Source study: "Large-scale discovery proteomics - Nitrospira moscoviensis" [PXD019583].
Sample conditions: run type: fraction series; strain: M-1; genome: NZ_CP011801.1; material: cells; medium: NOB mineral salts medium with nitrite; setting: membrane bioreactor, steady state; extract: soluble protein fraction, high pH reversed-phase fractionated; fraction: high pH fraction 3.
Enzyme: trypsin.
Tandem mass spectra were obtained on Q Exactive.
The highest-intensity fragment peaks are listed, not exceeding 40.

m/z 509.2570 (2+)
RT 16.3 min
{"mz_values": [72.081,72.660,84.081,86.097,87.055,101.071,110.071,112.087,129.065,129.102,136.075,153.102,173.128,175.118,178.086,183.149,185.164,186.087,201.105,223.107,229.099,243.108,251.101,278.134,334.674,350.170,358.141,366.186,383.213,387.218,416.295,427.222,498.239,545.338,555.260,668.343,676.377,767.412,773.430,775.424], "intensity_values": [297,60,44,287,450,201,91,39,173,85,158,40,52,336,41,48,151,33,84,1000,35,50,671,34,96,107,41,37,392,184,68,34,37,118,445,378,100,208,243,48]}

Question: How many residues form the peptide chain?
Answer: 9 residues.

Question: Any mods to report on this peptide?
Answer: The answer is no.

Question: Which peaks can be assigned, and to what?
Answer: 175.118 (y1+); 383.213 (y3+); 498.239 (y4+); 555.260 (y5+); 278.134 (y5++); 668.343 (y6+); 334.674 (y6++); 767.412 (y7+); 251.101 (b2+); 350.170 (b3+); 366.186 (y3-NH3+); 223.107 (a2+); 72.081 (imm. V); 86.097 (imm. L/I); 110.071 (imm. H); 112.087 (imm. R-NH3); 136.075 (imm. Y)

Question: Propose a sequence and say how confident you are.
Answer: SYVIGDHAR [0.99]

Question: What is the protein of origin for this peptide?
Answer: lipopolysaccharide heptosyltransferase II (gmhB, A0A0K2GGF9), residues 510 to 518.